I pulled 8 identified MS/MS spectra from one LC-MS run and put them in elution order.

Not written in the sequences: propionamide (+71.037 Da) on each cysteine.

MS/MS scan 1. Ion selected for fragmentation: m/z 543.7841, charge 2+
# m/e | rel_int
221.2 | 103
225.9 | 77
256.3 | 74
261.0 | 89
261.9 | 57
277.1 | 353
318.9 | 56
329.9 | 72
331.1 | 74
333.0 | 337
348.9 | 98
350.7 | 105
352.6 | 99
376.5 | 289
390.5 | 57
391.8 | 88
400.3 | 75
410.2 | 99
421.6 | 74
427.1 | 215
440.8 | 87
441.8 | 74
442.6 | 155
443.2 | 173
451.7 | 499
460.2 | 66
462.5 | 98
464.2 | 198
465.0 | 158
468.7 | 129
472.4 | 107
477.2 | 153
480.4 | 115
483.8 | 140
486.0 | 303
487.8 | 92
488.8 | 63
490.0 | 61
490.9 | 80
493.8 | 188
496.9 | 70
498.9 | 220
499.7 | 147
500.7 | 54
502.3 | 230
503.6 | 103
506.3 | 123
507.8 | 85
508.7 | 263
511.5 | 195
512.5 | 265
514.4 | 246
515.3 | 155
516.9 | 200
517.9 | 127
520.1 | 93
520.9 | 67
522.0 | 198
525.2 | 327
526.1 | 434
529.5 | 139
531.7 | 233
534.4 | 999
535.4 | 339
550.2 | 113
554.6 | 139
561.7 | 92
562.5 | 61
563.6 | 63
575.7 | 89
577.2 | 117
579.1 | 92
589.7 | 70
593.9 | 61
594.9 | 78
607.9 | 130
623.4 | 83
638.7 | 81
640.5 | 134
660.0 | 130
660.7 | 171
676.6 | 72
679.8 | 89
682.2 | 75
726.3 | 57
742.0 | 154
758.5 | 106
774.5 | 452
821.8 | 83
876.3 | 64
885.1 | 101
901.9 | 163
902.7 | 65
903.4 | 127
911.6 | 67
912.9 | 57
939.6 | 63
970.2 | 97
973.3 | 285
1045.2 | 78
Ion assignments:
  534.4 precursor-H2O++
  451.7 y8++
  774.5 y7
  333.0 y3
  973.3 y9
  427.1 b4
  464.2 y4
  506.3 b5-H2O
  410.2 b4-NH3
  623.4 b6
  726.3 a7
Top hit: LAQNPVMGEK [99%]

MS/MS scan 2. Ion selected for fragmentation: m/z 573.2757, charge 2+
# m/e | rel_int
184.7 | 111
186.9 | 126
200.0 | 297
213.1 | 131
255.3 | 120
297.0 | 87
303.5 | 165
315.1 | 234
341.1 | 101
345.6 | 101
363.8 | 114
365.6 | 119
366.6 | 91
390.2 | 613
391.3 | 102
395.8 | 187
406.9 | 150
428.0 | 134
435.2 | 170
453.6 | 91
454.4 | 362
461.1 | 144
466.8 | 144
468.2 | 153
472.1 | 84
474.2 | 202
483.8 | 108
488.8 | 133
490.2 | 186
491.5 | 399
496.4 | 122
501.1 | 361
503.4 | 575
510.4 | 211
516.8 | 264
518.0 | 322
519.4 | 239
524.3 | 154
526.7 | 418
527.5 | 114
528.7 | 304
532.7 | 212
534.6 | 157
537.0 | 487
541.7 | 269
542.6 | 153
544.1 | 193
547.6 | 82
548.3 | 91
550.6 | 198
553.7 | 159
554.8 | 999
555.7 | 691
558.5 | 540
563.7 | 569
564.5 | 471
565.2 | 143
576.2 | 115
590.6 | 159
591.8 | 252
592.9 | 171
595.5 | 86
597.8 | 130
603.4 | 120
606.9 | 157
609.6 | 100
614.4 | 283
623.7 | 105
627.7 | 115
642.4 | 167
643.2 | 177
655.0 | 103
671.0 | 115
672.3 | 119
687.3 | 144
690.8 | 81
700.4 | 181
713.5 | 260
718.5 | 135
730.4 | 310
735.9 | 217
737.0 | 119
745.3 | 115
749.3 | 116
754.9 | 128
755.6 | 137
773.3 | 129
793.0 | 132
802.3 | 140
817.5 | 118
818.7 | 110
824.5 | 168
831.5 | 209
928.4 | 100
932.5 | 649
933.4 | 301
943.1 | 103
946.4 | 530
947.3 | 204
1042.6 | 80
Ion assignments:
  946.4 y8
  200.0 b2
  315.1 b3
  831.5 y7
  947.3 y8 M+1
  474.2 y4
  718.5 y6
  603.4 y5
  672.3 b6
Top hit: AQDLDEEGLR [90%]

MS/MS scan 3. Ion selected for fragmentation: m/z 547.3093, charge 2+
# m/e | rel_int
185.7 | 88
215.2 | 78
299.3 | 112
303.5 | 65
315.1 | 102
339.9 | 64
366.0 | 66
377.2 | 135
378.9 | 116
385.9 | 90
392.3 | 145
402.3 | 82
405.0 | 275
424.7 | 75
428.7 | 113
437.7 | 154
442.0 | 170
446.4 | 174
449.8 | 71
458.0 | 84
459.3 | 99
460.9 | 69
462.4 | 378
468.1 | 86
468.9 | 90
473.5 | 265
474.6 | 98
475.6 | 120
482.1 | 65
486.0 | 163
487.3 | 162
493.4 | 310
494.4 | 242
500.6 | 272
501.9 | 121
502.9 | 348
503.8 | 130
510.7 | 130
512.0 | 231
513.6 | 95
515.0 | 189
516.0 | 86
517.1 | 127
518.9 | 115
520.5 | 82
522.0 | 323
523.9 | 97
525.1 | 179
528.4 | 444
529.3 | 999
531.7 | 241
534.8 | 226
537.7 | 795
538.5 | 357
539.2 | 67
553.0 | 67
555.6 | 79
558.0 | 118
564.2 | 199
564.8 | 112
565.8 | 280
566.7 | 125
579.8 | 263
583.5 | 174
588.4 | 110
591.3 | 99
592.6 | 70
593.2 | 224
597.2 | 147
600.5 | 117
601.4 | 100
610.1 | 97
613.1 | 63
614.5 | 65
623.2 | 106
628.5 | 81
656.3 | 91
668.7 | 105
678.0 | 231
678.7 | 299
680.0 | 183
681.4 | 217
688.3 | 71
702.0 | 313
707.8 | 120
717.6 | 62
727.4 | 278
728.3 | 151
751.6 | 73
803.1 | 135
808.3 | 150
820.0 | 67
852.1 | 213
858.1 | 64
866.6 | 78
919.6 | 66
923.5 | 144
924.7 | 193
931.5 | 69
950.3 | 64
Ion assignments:
  462.4 y9++
  405.0 y8++
  512.0 y10++
  808.3 y8
  923.5 y9
  751.6 y7
  919.6 b10
Top hit: AVDGAGVHLVR [90%]

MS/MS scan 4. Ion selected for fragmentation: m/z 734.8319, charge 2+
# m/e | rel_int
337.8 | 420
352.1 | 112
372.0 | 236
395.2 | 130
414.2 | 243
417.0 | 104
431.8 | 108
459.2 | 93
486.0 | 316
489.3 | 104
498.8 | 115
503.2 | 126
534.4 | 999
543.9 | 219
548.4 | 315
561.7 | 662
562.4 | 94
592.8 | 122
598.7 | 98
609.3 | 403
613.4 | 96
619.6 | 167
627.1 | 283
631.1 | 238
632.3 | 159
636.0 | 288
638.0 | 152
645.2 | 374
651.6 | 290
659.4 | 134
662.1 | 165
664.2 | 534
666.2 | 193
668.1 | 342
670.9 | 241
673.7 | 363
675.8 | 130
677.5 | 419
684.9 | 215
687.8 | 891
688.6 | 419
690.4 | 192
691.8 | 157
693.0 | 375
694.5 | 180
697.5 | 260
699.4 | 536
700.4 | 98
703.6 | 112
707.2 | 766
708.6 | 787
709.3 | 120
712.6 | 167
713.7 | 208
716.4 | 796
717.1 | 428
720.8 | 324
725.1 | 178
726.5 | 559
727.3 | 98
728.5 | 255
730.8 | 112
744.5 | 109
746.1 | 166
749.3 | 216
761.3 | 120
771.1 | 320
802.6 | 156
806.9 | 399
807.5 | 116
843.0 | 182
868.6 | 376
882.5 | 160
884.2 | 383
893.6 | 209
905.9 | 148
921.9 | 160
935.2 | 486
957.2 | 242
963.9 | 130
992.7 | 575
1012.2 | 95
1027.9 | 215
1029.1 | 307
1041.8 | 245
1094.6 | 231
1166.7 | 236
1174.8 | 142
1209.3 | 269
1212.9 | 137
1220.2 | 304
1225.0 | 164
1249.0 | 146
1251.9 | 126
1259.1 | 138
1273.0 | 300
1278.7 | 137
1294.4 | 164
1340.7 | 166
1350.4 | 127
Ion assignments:
  534.4 y4
  708.6 y5
  992.7 y8
  548.4 b5
  1166.7 y9
  690.4 y5-H2O
  619.6 y10++
  662.1 b6
  761.3 b7
  807.5 y6
  459.2 b4-H2O
Top hit: CGACANVCPVYR [99%]

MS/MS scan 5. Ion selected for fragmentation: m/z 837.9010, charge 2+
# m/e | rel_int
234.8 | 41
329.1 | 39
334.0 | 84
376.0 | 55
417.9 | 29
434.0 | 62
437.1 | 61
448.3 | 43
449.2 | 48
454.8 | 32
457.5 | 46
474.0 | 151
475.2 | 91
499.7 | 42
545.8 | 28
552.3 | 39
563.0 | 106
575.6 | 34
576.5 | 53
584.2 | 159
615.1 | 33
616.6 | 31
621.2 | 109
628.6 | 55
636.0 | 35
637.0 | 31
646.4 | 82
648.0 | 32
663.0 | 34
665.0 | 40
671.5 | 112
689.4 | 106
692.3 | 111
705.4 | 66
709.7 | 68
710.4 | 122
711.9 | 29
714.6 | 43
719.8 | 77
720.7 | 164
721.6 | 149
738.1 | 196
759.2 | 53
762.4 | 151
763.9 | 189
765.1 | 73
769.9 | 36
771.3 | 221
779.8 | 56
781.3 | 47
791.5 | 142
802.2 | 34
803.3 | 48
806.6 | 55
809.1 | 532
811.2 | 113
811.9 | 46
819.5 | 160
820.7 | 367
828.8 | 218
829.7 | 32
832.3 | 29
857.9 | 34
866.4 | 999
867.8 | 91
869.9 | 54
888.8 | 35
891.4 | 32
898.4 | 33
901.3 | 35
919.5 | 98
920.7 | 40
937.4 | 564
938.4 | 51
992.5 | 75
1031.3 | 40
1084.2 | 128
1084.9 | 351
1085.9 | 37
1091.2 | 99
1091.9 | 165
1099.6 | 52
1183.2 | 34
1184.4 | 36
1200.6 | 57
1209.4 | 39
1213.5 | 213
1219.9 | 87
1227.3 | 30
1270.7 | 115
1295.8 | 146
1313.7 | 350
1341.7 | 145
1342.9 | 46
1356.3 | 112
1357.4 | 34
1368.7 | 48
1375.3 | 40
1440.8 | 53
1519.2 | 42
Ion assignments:
  866.4 y9
  937.4 y10
  809.1 b8
  1084.9 y11
  828.8 precursor-H2O++
  1213.5 y12
  720.7 y15++
  584.2 y6
  1341.7 y14
  710.4 a7
  1270.7 y13
  671.5 y14++
  1091.2 b11
  919.5 y10-H2O
  334.0 b3
  1440.8 y15
  938.4 y10 M+1
  1085.9 y11 M+1
Top hit: AYVAGEFAPNAGAHSGR [99%]

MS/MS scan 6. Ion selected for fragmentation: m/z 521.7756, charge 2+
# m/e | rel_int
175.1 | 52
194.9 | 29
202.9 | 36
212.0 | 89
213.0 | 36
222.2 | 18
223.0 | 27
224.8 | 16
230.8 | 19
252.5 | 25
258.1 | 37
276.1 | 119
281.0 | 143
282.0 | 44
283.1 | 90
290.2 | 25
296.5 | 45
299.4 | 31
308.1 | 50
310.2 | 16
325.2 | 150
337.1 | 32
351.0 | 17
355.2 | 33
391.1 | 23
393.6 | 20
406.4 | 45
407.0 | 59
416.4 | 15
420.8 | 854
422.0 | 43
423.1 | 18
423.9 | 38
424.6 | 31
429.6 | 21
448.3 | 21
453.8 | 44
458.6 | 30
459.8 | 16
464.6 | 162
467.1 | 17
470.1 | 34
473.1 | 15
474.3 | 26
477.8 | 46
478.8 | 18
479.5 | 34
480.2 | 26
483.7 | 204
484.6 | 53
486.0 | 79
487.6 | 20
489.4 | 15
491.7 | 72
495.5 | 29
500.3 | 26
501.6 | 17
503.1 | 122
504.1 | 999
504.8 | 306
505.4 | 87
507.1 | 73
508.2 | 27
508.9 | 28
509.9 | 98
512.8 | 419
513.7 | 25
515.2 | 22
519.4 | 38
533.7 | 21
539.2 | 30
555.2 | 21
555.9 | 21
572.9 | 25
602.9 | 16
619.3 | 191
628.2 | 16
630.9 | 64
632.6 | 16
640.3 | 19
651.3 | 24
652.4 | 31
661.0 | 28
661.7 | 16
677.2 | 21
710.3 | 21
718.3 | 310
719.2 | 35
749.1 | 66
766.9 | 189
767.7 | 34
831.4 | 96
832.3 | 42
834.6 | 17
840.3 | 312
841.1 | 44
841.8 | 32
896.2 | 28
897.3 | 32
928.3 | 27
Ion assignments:
  504.1 y4
  512.8 precursor-H2O++
  718.3 y6
  619.3 y5
  464.6 y8++
  325.2 b3
  276.1 y2
  831.4 y7
  212.0 b2
  308.1 b3-NH3
  832.3 y7 M+1
  719.2 y6 M+1
  652.4 b6
  539.2 b5
  391.1 y3
Top hit: NPLVDLDEK [99%]

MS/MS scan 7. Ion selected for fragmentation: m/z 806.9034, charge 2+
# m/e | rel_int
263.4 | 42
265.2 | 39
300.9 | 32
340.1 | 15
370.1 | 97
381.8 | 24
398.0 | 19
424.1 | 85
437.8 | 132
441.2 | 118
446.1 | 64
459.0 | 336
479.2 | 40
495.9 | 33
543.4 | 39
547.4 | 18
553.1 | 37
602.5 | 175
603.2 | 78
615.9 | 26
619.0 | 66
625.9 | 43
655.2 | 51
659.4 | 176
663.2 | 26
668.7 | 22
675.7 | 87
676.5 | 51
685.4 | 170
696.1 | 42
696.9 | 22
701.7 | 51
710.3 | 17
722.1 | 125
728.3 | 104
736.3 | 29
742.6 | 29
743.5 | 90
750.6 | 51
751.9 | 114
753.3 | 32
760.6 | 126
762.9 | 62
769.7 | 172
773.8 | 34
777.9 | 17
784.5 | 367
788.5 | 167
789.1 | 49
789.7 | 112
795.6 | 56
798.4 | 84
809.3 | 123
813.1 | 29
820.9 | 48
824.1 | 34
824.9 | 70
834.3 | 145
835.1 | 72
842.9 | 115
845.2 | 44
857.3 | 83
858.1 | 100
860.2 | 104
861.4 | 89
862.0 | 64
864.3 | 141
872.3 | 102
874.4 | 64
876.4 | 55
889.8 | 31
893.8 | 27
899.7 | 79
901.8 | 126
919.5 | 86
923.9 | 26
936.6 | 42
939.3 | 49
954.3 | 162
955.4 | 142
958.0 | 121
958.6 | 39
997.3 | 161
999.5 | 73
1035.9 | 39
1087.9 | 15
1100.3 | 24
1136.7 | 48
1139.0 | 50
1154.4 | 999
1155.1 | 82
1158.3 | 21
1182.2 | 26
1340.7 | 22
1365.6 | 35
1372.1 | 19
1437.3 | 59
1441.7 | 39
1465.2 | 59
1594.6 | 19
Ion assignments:
  1154.4 y10
  459.0 b5
  659.4 y5
  788.5 y6
  954.3 b10
  441.2 b5-H2O
  370.1 b4-H2O
  655.2 b7
  845.2 y7
  1365.6 b13
  1340.7 y12
Top hit: GTNDAPVLGEPQWTK [99%]

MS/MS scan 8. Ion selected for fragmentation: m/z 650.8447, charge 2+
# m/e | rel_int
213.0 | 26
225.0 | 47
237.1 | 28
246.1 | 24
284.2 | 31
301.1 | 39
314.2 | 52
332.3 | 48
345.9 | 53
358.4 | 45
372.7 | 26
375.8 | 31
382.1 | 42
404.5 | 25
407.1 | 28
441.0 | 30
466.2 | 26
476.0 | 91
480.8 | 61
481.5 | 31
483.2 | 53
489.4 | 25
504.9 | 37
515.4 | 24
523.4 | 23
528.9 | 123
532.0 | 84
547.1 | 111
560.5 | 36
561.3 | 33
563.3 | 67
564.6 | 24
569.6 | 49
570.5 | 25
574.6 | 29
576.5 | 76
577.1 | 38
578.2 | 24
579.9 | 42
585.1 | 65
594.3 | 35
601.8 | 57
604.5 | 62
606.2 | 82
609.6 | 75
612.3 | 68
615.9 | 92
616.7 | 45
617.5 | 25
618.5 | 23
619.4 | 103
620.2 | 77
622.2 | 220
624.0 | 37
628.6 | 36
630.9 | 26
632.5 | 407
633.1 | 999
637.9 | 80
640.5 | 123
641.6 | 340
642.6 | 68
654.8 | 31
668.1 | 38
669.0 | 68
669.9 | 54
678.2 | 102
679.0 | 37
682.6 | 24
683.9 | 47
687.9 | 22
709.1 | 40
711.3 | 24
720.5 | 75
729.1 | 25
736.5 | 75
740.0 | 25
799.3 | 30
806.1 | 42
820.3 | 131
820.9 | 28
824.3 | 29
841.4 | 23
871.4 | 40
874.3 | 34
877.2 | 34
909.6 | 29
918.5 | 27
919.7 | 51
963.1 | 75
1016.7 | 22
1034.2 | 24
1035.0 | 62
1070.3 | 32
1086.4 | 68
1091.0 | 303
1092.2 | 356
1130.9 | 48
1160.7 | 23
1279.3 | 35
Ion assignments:
  641.6 precursor-H2O++
  820.3 y7
  528.9 y9++
  382.1 b3
Top hit: IMHVVFLDNGR [90%]

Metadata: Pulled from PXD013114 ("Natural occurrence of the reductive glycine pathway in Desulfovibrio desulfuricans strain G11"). The biological source of the sample is Desulfovibrio falkowii. Tests whether Desulfovibrio desulfuricans strain G11 fixes CO2 through the reductive glycine pathway. Label-free proteomes of cells grown autotrophically (H2/CO2/sulphate) were compared with cells grown heterotrophically with added acetate (acetate/H2/CO2/sulphate), in biological replicates; only two heterotrophic runs are in this set. The sample: strain: G11 (DSM 7057); material: cells; medium: heterotrophic (acetate/H2/CO2/sulphate); time: late exponential phase. Enzymatic digestion was performed using trypsin. MS2 spectra: CID, acquired on LTQ Orbitrap. Fragment tolerance: 0.5 m/z.